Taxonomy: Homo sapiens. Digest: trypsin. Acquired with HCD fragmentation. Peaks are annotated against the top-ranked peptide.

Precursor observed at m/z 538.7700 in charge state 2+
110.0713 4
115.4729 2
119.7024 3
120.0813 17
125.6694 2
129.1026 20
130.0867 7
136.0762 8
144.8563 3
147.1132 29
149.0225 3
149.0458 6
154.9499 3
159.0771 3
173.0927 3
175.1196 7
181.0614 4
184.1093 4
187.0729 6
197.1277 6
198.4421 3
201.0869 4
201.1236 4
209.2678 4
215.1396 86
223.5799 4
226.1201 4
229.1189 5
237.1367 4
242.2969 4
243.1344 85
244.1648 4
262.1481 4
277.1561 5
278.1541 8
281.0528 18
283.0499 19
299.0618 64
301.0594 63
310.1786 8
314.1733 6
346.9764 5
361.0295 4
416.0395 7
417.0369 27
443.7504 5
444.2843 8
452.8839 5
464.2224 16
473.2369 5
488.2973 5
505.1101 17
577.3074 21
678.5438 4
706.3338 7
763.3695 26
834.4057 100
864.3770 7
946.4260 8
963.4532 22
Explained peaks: 147.1132 = y1 | 278.1541 = y2 | 464.2224 = y4 | 577.3074 = y5 | 763.3695 = y7 | 834.4057 = y8 | 963.4532 = y9 | 243.1344 = b2 | 314.1733 = b3 | 129.1026 = y1-H2O | 130.0867 = y1-NH3 | 946.4260 = y9-NH3 | 215.1396 = a2 | 159.0771 = internal-GE-CO | 173.0927 = internal-Q[Deamidated]A-CO | 187.0729 = internal-GE | 201.0869 = internal-Q[Deamidated]A
Proposed peptide: IQ[Deamidated]AGEIGEMK
Estimated confidence: firm, 99%
Other possibilities: none
Modified residues: deamidation on Q2; Elemental formula: C45H77N11O17S; Calculated monoisotopic mass: 1075.5220 Da; Mass error: +3.2 ppm; Matched intensity: 53%; Bonds covered: 7 of 9; Organism: Homo sapiens; Precursor neutral mass: 1075.525 Da; Stretches of unproven order: G4-E5, G7-E8